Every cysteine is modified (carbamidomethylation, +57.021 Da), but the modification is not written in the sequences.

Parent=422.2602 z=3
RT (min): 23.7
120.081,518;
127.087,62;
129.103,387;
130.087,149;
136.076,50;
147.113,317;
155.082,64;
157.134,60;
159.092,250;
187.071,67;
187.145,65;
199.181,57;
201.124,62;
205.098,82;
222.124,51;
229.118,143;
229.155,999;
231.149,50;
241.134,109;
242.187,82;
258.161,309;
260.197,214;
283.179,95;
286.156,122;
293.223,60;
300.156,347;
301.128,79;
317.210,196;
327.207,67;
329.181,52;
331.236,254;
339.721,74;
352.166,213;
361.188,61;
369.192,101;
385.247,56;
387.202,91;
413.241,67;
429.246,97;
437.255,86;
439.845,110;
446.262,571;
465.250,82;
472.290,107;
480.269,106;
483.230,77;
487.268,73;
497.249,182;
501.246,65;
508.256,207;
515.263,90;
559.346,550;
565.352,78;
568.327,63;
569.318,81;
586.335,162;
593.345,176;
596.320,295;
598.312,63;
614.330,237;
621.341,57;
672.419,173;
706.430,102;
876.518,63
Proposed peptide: LKFGFLLDALK
Reliability: 99%
Modified residues: none; Calculated mass: 1263.7591 Da; Cleavages seen: 8 of 10; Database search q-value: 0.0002; From protein: Aspartate--tRNA ligase (aspS, Q9KSU0); Protein's organism: Vibrio cholerae; Neutral mass: 1263.759 Da
Fragment ions: y4 446.262; y5 559.346; imm F 120.081; y1-H2O 129.103; LDA internal 300.156; y1 147.113; y3 331.236; y2 260.197; FGF internal 352.166; b5 593.345; y1-NH3 130.087; b6 706.430; b4-NH3 429.246; FGFL internal 465.250; b2 242.187; a5 565.352; LLDA internal 413.241; y8 876.518

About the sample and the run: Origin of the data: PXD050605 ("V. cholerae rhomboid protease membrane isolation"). The sample was taken from Vibrio cholerae O1 biovar El Tor str. N16961. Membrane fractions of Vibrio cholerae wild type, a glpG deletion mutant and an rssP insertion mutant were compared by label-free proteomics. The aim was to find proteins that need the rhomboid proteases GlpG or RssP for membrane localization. The proteins underwent trypsin digestion. Measurements were performed with Orbitrap Fusion Lumos as the instrument.